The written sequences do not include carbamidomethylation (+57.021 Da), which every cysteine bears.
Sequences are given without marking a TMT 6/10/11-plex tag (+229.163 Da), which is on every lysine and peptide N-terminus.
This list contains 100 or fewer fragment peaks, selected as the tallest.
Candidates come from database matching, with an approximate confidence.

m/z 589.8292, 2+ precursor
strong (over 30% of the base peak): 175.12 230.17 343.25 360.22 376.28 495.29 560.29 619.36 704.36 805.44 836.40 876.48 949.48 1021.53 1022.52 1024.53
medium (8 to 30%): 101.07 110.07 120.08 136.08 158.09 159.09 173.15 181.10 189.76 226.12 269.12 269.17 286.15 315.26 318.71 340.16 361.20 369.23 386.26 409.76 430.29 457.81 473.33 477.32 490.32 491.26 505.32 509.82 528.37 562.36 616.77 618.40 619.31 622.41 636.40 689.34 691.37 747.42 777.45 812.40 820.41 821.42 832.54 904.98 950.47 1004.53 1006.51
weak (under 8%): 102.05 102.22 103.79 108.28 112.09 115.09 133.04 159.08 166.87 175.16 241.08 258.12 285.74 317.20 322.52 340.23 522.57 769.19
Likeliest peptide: LFEWAQR (confidence 0.99)
Mods: only the fixed ones
Formula: C53[13C]4H84N13[15N]O13
Theoretical neutral mass: 1177.6447 Da
Error: -0.7 ppm
Bonds covered: 6 of 6
Protein: Acyl-coenzyme A oxidase (ACOX2, A0ABI7YSE2)
Neutral mass: 1177.644 Da
Order taken from the database: none
Explained peaks: 230.17 [whole tag], 619.36 [b(3)], 805.44 [b(4)], 175.12 [y(1)], 836.40 [y(6)], 560.29 [y(4)], 876.48 [b(5)], 343.25 [b(1)], 286.15 [y(2)-NH3], 159.09 [imm W], 490.32 [b(2)], 120.08 [imm F], 315.26 [a(1)], 777.45 [a(4)], 689.34 [y(5)], 158.09 [y(1)-NH3], 101.07 [imm Q], 112.09 [imm R-NH3], 102.05 [imm E]

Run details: In terms of species, the sample is from Felis catus. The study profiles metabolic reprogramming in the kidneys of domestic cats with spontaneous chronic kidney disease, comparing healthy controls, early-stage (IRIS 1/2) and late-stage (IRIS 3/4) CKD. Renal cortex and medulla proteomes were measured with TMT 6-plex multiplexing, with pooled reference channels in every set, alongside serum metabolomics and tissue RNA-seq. enzyme=trypsin. Instrument: Orbitrap Fusion Lumos.